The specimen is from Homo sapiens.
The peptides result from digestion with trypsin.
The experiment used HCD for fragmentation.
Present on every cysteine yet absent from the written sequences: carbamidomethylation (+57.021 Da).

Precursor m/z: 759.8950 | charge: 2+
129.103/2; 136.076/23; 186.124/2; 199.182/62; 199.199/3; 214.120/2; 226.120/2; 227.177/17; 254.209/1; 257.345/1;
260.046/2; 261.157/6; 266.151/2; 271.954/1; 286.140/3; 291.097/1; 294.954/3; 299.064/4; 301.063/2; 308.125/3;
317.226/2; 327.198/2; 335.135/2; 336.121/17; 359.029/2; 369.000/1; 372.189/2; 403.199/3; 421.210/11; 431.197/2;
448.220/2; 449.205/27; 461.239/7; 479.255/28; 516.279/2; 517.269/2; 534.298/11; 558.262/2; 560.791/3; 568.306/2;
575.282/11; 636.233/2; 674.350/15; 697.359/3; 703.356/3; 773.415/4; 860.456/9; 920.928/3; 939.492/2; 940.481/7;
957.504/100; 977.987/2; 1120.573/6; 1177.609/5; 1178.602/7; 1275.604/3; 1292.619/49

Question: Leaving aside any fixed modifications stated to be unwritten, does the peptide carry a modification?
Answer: Yes (deamidation on N3).

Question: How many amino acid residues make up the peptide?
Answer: Peptide length = 14 residues.

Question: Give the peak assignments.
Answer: 129.10: y1-18 | 136.08: imm. Y | 186.12: int(VN-28) | 199.18: a2 | 214.12: int(VN) | 227.18: b2 | 261.16: y2 | 286.14: int(IN[+0.9840]G) | 336.12: int(N[+0.9840]GY) | 372.19: y3-18 | 449.21: int(IN[+0.9840]GY) | 461.24: y4 | 479.26: y9^2 | 560.79: y10^2 | 575.28: y5 | 674.35: y6 | 703.36: y13^2 | 773.42: y7 | 860.46: y8 | 939.49: y9-18 | 940.48: y9-17 | 957.50: y9 | 1120.57: y10 | 1275.60: y12-17 | 1292.62: y12

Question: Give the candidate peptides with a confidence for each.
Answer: LIN[+0.9840]GYPSVVNAENK, confident, 99%

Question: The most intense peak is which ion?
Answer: At m/z 957.504 the ion is y9, which denotes the last 9 residues (PSVVNAENK), charge 1+.

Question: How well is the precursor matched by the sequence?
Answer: The calculated m/z is 759.8936, so the error is +1.9 ppm.